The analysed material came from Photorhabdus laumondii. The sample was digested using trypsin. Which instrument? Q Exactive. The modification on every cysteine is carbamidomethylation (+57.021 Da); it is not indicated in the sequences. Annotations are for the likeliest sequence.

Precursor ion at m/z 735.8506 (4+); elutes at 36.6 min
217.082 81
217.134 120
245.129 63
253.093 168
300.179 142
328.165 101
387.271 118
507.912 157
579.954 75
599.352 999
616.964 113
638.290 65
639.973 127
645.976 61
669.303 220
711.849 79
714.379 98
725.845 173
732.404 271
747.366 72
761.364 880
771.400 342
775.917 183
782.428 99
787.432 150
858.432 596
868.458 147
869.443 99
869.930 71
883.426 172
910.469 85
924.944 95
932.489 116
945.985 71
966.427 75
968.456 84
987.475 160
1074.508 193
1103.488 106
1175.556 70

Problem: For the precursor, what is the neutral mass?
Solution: 2939.373 Da, calculated as (m/z − 1.00728) × 4.

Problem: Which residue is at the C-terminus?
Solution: Arginine (R).

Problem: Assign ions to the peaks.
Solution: 387.271 = y3 +VLR, 599.352 = y5 +PD, 300.179 = y5(2+), 714.379 = y6 +D, 771.400 = y7 +G, 858.432 = y8 +S, 987.475 = y9 +E, 1074.508 = y10 +S, 1175.556 = y11 +T, 253.093 = b2 +HD, 638.290 = b6, 966.427 = b9 +AQE, 1103.488 = b10 +H, 669.303 = b12(2+) +PH, 725.845 = b13(2+) +L, 761.364 = b14(2+) +A, 507.912 = b14(3+), 883.426 = b16(2+) +PF, 924.944 = b17-18(2+), 968.456 = b18-18(2+), 217.082 = internal SE, 217.134 = internal PF-28, 245.129 = internal PF

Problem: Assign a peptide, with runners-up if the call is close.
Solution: HDLSNAAQEHPHLAPFTSESGDPDVLR (confidence 99%)